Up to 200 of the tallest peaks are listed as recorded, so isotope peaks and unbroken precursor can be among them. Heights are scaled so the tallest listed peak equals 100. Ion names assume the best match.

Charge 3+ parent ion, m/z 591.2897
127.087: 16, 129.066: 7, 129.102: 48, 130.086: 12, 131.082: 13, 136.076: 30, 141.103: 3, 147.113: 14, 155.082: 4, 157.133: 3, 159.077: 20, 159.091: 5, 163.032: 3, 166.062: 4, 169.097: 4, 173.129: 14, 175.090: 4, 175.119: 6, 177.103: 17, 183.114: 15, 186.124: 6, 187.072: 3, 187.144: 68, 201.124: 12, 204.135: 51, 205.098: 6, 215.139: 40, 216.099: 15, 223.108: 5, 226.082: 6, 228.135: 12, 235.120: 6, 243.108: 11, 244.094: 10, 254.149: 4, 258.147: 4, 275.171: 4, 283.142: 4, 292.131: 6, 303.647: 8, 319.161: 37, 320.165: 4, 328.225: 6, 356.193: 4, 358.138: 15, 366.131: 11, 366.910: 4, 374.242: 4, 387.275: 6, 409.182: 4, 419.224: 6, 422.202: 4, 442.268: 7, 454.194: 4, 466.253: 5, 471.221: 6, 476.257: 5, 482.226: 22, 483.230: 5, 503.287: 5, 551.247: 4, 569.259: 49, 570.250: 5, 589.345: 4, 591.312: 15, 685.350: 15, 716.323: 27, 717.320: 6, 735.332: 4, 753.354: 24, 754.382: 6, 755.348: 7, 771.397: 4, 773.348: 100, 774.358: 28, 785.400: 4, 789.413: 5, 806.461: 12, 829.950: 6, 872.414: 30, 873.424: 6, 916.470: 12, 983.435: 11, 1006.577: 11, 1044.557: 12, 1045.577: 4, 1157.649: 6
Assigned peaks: 147.113 y1, 204.135 y2, 319.161 y3, 482.226 y4, 569.259 y5, 716.323 y6, 773.348 y7, 872.414 y8, 215.139 b2, 328.225 b3, 442.268 b4, 685.350 b6, 129.102 y1-H2O, 130.086 y1-NH3, 186.124 y2-H2O, 551.247 y5-H2O, 754.382 b7-H2O, 187.144 a2, 177.103 internal-GF-CO, 205.098 internal-GF, 216.099 internal-SQ, 228.135 internal-LN, 243.108 internal-NQ, 244.094 internal-QD, 292.131 internal-GFS, 356.193 internal-LNQ, 358.138 internal-NQD, 366.131 internal-SYD, 471.221 internal-LNQD, 136.076 immonium Y, 320.165 y3 iso1, 483.230 y4 iso1, 717.320 y6 iso1, 873.424 y8 iso1
Match: TLLNQDSQVGFSYDGK
Posterior probability: 99%
Not ruled out: none
Modifications: none | Molecular formula: C77H118N20O28 | Calculated monoisotopic mass: 1770.8424 Da | Share of listed intensity explained: 64% | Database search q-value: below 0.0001 | Protein: Glucosyltransferase-I (gtfB, P08987) | Protein's organism: Streptococcus mutans | Order not fixed by the main ion series: T1-L2, Q5-D6, S7-Q8

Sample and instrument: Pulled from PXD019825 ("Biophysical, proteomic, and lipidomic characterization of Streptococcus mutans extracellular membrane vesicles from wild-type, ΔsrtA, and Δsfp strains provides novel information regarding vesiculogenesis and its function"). Species of origin: Streptococcus mutans serotype C. Recorded for this sample: material: cytoplasmic membrane; medium: Terleckyj defined medium; genotype: srtA deletion. Digest: trypsin. Run on Q Exactive HF.